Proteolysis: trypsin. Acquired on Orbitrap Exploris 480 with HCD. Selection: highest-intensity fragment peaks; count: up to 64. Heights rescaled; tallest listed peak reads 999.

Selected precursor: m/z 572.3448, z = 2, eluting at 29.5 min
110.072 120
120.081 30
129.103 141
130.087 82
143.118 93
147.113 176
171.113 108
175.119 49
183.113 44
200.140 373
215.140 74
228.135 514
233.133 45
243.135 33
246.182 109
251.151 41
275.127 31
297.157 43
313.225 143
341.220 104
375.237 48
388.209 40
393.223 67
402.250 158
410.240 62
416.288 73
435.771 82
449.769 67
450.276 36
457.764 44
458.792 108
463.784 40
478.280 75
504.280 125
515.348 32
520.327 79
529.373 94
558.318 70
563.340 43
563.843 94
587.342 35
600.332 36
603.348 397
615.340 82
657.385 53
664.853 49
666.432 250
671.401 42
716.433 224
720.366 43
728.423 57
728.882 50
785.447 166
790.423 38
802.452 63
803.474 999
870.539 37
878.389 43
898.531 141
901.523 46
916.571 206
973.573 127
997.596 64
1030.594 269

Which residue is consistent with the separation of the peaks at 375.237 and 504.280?
Peak-to-peak difference 129.043; matches glutamate (E), residue mass 129.043.

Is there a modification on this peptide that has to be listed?
No reportable modification.

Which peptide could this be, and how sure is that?
#1 LGGLSIVEVTR: near certain

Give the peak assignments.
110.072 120 unknown
120.081 30 unknown
129.103 141 unknown
130.087 82 unknown
143.118 93 a2
147.113 176 unknown
171.113 108 b2
175.119 49 y1
183.113 44 unknown
200.140 373 a3
215.140 74 unknown
228.135 514 b3
233.133 45 unknown
243.135 33 unknown
246.182 109 unknown
251.151 41 unknown
275.127 31 unknown
297.157 43 unknown
313.225 143 a4
341.220 104 b4
375.237 48 y3
388.209 40 unknown
393.223 67 unknown
402.250 158 unknown
410.240 62 b5-18
416.288 73 unknown
435.771 82 unknown
449.769 67 y8-18^2
450.276 36 unknown
457.764 44 unknown
458.792 108 unknown
463.784 40 unknown
478.280 75 y9-18^2
504.280 125 y4
515.348 32 unknown
520.327 79 unknown
529.373 94 unknown
558.318 70 unknown
563.340 43 parent-18^2
563.843 94 unknown
587.342 35 unknown
600.332 36 unknown
603.348 397 y5
615.340 82 unknown
657.385 53 unknown
664.853 49 unknown
666.432 250 unknown
671.401 42 unknown
716.433 224 y6
720.366 43 unknown
728.423 57 unknown
728.882 50 unknown
785.447 166 unknown
790.423 38 unknown
802.452 63 unknown
803.474 999 unknown
870.539 37 unknown
878.389 43 unknown
898.531 141 y8-18
901.523 46 unknown
916.571 206 unknown
973.573 127 y9
997.596 64 unknown
1030.594 269 y10

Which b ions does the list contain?
b2, b3 and b4.

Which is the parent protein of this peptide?
UvrABC system protein A (uvrA, A0A1M6C3E3, Desulfofundulus thermosubterraneus), residues 420 to 430.

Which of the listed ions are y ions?
y1, y3, y4, y5, y6, y9 and y10.

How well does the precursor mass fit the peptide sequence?
The m/z should be 572.3402 in theory, so the error is +8.0 ppm.